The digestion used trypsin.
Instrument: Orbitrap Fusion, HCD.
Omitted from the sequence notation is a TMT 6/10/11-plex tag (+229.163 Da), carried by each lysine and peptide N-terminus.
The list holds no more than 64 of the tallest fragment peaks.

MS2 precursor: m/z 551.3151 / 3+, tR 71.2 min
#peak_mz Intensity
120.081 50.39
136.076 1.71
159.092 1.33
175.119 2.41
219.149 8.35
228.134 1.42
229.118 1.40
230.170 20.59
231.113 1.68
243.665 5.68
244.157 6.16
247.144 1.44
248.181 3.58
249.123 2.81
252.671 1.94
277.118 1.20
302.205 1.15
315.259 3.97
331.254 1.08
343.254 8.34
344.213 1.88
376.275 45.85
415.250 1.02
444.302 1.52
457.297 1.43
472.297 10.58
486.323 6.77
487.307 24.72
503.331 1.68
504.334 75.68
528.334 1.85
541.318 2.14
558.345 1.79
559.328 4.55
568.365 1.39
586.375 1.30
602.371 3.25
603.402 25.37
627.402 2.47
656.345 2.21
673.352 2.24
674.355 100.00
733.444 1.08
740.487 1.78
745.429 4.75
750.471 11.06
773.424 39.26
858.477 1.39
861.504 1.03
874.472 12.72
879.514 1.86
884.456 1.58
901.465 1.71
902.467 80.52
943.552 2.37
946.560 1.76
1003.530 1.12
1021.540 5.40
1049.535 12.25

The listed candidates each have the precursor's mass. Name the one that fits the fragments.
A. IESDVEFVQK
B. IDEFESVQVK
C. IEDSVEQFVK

A; IESDVEFVQK. Ion types: b and y; matched: 14 for A, 5 for B and 8 for C.

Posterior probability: 0.99
Ion assignments:
674.36	b4
902.47	b6
504.33	y2
120.08	imm. F
376.28	y1
773.42	b5
603.40	y3
487.31	y2-NH3
230.17	tag ion
874.47	a6
1049.54	b7
750.47	y4
472.30	b2
219.15	internal FV-CO
343.25	b1
486.32	y2-H2O
244.16	y2-NH3^2
1021.54	a7
745.43	a5
559.33	b3
315.26	a1
249.12	internal EF-CO
656.35	b4-H2O
541.32	b3-H2O
252.67	y2^2
879.51	y5
884.46	b6-H2O
444.30	a2
247.14	internal FV
228.13	internal VQ
229.12	internal VE
586.38	y3-NH3
277.12	internal EF
302.21	y3^2
733.44	y4-NH3
861.50	y5-H2O